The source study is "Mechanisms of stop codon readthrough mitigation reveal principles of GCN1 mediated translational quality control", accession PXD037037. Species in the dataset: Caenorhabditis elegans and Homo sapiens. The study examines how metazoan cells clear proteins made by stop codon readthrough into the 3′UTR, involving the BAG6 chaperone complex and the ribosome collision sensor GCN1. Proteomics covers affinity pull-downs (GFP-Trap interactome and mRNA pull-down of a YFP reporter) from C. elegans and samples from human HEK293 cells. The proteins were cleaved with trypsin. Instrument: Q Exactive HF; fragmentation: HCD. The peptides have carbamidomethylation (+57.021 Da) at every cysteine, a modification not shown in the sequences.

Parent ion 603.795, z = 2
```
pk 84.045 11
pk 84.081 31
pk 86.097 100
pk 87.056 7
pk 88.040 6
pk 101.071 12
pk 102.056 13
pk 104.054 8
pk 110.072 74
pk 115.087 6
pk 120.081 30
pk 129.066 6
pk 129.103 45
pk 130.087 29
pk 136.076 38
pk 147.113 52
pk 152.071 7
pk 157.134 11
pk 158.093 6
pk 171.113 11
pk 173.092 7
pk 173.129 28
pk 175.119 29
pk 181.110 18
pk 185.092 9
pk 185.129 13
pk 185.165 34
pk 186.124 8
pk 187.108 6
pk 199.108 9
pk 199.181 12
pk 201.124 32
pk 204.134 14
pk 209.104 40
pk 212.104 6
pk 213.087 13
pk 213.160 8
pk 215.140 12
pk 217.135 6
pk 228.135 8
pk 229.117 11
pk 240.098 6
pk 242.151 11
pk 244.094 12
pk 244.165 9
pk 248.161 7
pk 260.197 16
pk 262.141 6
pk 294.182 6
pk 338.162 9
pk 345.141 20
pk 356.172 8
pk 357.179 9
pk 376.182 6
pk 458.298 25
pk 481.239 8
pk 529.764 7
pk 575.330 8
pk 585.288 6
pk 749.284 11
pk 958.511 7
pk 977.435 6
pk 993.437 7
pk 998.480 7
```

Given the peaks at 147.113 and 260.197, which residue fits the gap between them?
The separation is 113.084, consistent with leucine or isoleucine (L/I) at residue mass 113.084.

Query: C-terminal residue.
That is lysine (K).

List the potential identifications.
{"HAFYDDPTLK": 0.99}

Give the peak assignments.
y1 at 147.113, y2 at 260.197, y4 at 458.298, y8 at 998.480, b2 at 209.104, b3 at 356.172, b6 at 749.284, y1-18 at 129.103, y1-17 at 130.087, b3-18 at 338.162, a2 at 181.110, int. PT-28 at 171.113, int. DP-28 at 185.092, int. PT at 199.108, int. DP at 213.087, int. TL at 215.140, imm. K-17 at 84.081, imm. L/I at 86.097, imm. D at 88.040, imm. H at 110.072, imm. F at 120.081, imm. Y at 136.076

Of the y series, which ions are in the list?
y1, y2, y4 and y8.

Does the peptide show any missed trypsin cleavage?
The peptide contains none.